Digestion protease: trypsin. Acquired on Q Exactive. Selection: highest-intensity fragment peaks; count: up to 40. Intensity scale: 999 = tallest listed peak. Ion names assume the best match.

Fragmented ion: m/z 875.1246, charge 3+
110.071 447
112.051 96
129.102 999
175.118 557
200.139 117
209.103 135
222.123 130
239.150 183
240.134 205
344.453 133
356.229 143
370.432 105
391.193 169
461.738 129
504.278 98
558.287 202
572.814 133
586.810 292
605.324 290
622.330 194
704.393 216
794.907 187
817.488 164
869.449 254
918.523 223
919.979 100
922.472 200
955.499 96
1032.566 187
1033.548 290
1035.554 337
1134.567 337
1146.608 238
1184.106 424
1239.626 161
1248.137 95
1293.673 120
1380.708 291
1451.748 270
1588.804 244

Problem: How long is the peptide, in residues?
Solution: 24 residues long.

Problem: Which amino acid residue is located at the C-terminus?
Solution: R, that is, arginine.

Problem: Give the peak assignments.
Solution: 110.07 is imm H | 175.12 is y1 | 209.10 is int. AH | 239.15 is b2-H2O | 240.13 is b2-NH3 | 356.23 is b3 | 391.19 is y3 | 461.74 is b9++ | 504.28 is y4 | 558.29 is b5 | 586.81 is b11++ | 605.32 is y5 | 622.33 is b12++ | 704.39 is y6 | 794.91 is y14++ | 869.45 is prec-NH3+++ | 918.52 is y8 | 919.98 is y16++ | 922.47 is b9 | 955.50 is y17++ | 1032.57 is y9 | 1033.55 is y19++ | 1035.55 is b10 | 1134.57 is y21++ | 1146.61 is y10 | 1184.11 is y22++ | 1239.63 is y23-NH3++ | 1248.14 is y23++ | 1293.67 is y11 | 1380.71 is y12 | 1451.75 is y13 | 1588.80 is y14

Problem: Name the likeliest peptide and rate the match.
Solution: KQVSDGVAHIHASFNNTIVTITDR
Estimated confidence: 99%